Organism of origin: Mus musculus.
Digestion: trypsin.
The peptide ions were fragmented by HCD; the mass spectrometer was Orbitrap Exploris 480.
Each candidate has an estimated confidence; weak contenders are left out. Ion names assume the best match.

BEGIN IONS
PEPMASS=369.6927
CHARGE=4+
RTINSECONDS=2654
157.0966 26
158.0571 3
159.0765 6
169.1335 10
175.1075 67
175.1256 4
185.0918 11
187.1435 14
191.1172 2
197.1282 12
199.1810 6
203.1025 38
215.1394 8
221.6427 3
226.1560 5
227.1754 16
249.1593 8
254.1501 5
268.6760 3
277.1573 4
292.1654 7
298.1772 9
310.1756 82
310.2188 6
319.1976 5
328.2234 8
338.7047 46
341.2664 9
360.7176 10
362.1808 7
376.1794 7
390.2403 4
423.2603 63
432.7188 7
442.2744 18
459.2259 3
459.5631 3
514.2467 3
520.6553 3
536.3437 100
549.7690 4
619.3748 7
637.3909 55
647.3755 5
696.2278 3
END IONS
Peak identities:
y2 +YK 310.1756
y3 +L 423.2603
y4 +L 536.3437
y4 2+ 268.6760
y5 +T 637.3909
y5 2+ 319.1976
y2-H2O 292.1654
y5-H2O 619.3748
internal TL-CO 187.1435
internal TL-H2O 197.1282
internal LL-CO 199.1810
internal TL 215.1394
internal LL 227.1754
internal TLL 328.2234
internal LLY 390.2403
Possible identities: {"VQGDYFETLLYK": "90%"}
PTMs: none
Chemical formula: C70H102N14O21
Monoisotopic mass: 1474.7344 Da
Explained intensity: 54%
Cleavages seen: 4 of 11
Precursor neutral mass: 1474.742 Da
Residues the ladder does not order: V1-E7, Y11-K12